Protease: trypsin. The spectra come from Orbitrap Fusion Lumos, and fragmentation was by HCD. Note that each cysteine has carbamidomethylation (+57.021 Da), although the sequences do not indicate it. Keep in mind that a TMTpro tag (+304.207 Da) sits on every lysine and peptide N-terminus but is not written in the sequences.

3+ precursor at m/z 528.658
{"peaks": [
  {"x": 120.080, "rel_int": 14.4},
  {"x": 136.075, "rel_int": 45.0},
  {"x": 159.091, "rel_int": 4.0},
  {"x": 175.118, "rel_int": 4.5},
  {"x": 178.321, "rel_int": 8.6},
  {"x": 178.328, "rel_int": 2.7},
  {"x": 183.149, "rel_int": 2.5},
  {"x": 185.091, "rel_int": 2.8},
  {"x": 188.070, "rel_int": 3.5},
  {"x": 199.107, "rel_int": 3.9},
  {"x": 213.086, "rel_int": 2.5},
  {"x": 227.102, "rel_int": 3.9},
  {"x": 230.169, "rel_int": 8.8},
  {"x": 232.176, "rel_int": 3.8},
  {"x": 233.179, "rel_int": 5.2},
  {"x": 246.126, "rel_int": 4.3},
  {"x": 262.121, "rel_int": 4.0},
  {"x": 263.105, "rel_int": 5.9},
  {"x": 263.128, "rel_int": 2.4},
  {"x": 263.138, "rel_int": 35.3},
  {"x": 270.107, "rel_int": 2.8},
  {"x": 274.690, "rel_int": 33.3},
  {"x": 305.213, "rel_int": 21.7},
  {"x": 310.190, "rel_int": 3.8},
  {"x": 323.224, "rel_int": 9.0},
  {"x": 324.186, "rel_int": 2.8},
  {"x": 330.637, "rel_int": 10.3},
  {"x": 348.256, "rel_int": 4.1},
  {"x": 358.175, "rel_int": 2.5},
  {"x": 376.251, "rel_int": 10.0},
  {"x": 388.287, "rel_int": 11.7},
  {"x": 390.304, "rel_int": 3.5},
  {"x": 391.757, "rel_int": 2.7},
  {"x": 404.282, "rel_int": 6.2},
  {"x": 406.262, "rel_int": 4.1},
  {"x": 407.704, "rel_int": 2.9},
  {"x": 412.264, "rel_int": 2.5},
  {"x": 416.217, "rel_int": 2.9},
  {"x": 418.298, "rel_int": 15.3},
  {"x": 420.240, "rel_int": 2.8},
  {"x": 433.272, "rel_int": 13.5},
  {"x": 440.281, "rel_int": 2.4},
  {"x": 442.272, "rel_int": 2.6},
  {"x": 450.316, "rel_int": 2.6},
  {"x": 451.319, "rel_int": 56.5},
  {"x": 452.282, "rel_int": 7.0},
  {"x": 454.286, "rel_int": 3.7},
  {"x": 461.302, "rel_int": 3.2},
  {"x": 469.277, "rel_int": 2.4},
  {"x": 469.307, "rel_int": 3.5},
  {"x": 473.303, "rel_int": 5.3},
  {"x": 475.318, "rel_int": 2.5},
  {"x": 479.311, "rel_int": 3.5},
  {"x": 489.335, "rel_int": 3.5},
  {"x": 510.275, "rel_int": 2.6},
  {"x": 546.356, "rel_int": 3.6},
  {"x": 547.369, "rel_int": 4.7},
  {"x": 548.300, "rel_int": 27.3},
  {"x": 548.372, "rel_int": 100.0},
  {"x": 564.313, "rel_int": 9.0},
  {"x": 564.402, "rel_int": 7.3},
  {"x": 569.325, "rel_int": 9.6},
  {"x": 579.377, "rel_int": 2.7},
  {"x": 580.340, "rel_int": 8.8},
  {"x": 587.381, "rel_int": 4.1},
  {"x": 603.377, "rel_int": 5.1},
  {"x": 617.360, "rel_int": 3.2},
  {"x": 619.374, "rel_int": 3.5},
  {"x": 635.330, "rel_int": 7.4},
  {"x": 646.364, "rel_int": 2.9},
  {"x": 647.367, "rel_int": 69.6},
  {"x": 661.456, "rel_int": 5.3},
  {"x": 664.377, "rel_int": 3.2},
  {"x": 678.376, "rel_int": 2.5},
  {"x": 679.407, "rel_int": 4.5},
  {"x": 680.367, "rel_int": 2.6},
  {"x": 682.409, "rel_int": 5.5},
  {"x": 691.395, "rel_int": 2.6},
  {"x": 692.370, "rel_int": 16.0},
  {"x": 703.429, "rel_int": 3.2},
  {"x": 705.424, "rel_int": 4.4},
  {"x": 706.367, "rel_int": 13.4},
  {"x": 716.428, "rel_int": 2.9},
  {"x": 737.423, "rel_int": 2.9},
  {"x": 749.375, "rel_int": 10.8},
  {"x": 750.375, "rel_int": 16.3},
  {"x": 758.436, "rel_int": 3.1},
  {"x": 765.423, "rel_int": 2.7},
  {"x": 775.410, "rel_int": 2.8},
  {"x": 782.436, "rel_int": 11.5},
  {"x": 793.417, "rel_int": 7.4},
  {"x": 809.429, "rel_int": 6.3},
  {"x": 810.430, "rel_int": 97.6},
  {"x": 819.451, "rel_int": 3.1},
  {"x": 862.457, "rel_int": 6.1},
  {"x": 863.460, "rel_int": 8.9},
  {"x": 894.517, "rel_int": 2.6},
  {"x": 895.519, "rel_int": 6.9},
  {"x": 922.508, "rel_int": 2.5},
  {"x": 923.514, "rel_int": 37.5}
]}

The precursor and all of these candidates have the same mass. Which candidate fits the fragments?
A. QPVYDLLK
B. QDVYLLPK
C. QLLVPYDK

It is B, QDVYLLPK. Matched b and y ion counts: 3 for A, 10 for B and 3 for C.

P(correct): 99%
Fragment assignments: imm Y 136.075 | internal VY 263.138 | y2++ 274.690 | cleaved tag 305.213 | b1 433.272 | y1 451.319 | y5++ 469.307 | b2 548.300 | y2 548.372 | a3 619.374 | b3 647.367 | y3 661.456 | a4 782.436 | b4 810.430 | a5 895.519 | b5 923.514